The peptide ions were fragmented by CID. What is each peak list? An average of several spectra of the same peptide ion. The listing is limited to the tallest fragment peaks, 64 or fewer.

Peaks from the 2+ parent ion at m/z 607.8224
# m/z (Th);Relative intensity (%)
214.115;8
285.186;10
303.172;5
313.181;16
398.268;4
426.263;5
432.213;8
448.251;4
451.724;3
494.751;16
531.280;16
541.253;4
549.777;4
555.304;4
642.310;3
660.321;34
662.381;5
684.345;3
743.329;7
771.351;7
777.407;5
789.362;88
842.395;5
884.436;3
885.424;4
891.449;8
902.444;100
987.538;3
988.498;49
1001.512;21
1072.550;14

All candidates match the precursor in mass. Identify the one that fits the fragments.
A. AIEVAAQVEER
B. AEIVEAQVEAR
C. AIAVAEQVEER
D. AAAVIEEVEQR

Answer D: AAAVIEEVEQR.

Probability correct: 0.99
Fragment matches: b(3) 214.115, a(4) 285.186, y(2) 303.172, b(4) 313.181, a(5) 398.268, b(5) 426.263, y(3) 432.213, y(7)^2 451.724, y(4) 531.280, b(6) 555.304, y(5)-18 642.310, y(5) 660.321, b(7) 684.345, y(6)-18 771.351, y(6) 789.362, y(7)-18 884.436, y(7)-17 885.424, y(7) 902.444, y(8) 1001.512, y(9) 1072.550